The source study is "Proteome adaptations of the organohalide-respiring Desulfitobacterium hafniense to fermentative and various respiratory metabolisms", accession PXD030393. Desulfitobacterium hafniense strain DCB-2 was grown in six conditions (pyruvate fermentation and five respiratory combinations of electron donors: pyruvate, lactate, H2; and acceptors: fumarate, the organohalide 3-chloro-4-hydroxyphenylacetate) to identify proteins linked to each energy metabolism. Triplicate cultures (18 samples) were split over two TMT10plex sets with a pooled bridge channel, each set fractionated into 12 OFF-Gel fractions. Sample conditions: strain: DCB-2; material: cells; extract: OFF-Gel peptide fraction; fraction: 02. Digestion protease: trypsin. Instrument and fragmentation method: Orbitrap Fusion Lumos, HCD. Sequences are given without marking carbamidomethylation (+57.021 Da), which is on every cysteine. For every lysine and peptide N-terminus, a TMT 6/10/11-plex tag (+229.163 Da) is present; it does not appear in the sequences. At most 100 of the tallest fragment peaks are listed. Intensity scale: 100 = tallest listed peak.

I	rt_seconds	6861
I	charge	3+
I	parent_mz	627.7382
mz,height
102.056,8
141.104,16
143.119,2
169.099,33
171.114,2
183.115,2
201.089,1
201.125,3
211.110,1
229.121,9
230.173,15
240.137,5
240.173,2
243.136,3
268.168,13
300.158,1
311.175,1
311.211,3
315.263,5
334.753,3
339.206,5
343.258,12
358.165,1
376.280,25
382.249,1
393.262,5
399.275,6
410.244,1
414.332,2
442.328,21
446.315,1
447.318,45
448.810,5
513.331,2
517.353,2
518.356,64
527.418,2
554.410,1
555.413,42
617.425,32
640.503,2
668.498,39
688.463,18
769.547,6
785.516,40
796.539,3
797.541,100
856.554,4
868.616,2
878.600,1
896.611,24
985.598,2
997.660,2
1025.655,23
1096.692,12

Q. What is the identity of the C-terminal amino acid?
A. K, that is, lysine.

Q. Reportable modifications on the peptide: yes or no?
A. No modifications to list.

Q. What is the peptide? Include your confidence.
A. {"IVLLEVEAPAVAAK": 0.99}

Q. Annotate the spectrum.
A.
102.056,imm E
141.104,internal AP-CO
143.119,internal AV-CO
169.099,internal AP
171.114,internal AV
201.089,internal EA
201.125,internal EV-CO
211.110,internal EV-H2O
229.121,internal EV
230.173,whole tag
240.137,internal APA
243.136,internal LE
268.168,internal PAV
300.158,internal VEA
315.263,a1
339.206,internal APAV
343.258,b1
358.165,internal EVE
376.280,y1
393.262,y6²⁺
410.244,internal PAVAA
414.332,a2
442.328,b2
447.318,y2
518.356,y3
527.418,a3
555.413,b3
617.425,y4
640.503,a4
668.498,b4
688.463,y5
769.547,a5
785.516,y6
797.541,b5
856.554,y7
868.616,a6
878.600,b6-H2O
896.611,b6
985.598,y8
997.660,a7
1025.655,b7
1096.692,b8

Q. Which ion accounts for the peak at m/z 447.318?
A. For m/z 447.318, the assignment is y2: the last 2 residues (AK), charge 1+.

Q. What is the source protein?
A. Oxidoreductase FAD/NAD(P)-binding domain protein (Dhaf_3502, B8FQ59), residues 16 to 29.

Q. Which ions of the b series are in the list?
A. b1, b2, b3, b4, b5, b6, b7 and b8.